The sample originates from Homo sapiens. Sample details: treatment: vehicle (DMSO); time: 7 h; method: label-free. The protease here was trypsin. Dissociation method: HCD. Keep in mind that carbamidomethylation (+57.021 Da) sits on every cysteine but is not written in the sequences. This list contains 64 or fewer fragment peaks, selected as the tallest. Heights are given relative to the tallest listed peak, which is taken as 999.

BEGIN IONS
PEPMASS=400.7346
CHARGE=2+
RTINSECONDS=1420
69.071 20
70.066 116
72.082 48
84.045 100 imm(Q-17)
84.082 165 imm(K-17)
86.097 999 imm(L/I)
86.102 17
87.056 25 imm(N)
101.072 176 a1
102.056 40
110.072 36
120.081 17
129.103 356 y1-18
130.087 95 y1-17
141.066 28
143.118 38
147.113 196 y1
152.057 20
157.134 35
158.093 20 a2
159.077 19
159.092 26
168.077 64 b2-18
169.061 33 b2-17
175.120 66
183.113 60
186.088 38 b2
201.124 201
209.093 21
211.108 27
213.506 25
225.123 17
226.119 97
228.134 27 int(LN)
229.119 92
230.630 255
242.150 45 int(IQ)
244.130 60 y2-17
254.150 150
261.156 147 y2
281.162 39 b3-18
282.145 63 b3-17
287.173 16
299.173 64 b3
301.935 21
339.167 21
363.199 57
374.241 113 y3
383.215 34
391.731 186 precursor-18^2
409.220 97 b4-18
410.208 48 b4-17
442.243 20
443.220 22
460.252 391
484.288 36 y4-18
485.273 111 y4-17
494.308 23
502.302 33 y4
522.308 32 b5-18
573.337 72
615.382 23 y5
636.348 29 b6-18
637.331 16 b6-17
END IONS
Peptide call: QGIQLNK
Confidence in the match: 99%
Modified residues: none
Elemental formula: C34H61N11O11
Theoretical neutral mass: 799.4552 Da
Precursor mass error: -0.7 ppm
Intensity explained: 62%
Species: Homo sapiens
Precursor neutral mass: 799.455 Da